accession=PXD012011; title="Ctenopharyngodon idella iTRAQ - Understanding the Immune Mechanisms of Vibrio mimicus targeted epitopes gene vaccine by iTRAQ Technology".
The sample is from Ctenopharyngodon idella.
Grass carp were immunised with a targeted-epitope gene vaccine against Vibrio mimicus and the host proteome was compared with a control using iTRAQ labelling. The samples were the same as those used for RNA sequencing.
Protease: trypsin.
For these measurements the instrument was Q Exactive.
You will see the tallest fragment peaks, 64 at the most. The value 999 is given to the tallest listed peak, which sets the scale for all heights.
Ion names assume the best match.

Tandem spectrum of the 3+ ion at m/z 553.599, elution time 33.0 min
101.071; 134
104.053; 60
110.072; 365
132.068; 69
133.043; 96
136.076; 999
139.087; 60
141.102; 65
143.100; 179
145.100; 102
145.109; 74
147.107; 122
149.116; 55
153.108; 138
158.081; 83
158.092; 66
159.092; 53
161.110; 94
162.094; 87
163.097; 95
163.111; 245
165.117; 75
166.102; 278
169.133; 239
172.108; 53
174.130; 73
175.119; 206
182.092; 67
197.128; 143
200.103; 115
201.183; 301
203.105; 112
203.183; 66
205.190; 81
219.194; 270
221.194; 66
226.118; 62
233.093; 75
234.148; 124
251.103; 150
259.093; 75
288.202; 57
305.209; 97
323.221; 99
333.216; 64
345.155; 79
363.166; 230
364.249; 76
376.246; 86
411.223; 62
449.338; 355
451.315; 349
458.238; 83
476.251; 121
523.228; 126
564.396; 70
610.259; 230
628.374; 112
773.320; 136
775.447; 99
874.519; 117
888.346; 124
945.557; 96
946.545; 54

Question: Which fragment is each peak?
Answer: 175.119 y1+ | 523.228 y4+ | 610.259 y5+ | 773.320 y6+ | 888.346 y7+ | 200.103 b2+ | 363.166 b3+ | 476.251 b4+ | 158.092 y1-NH3+ | 182.092 b2-H2O+ | 345.155 b3-H2O+ | 458.238 b4-H2O+ | 101.071 a1+ | 172.108 a2+ | 411.223 PVVD internal | 133.043 C(cam) immonium | 136.076 Y immonium

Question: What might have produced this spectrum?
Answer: QAYLPVVDYSTC[Carbamidomethyl]SR
Estimated confidence: secure, 99%

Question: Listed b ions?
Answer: b2, b3 and b4.

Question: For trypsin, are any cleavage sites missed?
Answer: It has none.